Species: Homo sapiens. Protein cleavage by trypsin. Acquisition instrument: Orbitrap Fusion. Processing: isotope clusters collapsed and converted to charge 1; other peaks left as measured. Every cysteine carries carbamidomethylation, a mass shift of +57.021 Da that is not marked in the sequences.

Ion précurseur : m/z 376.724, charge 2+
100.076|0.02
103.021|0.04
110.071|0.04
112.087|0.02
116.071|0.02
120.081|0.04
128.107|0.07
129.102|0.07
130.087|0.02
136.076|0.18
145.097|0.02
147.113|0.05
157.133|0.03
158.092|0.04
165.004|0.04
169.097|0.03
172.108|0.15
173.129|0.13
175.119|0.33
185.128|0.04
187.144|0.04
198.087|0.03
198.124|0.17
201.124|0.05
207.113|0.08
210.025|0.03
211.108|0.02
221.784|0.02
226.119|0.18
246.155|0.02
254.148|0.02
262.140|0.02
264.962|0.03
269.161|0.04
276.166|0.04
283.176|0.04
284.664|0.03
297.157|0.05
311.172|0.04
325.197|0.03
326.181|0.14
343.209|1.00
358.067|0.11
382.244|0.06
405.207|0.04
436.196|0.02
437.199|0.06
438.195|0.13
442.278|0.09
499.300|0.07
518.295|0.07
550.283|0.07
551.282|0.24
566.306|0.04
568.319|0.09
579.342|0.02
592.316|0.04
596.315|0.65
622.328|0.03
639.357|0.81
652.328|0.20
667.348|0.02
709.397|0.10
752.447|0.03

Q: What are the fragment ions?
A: 175.12: y_1 +R | 246.16: y_2 +A | 343.21: y_3 +P | 442.28: y_4 +V | 499.30: y_5 +G | 568.32: y_6 +S(-h2o) | 284.66: y_6^2+ | 639.36: y_7 +A | 185.13: b_2 +LA | 254.15: b_3 +S(-h2o) | 311.17: b_4 +G | 158.09: y_1-NH3 | 325.20: y_3-H2O | 326.18: y_3-NH3 | 622.33: y_7-NH3 | 157.13: a_2 | 283.18: a_4 | 169.10: internal PA | 198.09: internal AS(-h2o)G | 226.12: internal S(-h2o)GV | 297.16: internal AS(-h2o)GV | 112.09: Imm-R-NH3

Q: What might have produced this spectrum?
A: LAS(-h2o)GVPAR
Confidence: good
Runners-up: nothing close

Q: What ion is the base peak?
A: m/z 343.209: y_3, the last 3 residues (PAR), charge 1+.

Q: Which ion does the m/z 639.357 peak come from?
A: m/z 639.357 is labelled y_7, which refers to the last 7 residues (ASGVPAR), charge 1+.

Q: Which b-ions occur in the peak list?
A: b2, b3 and b4.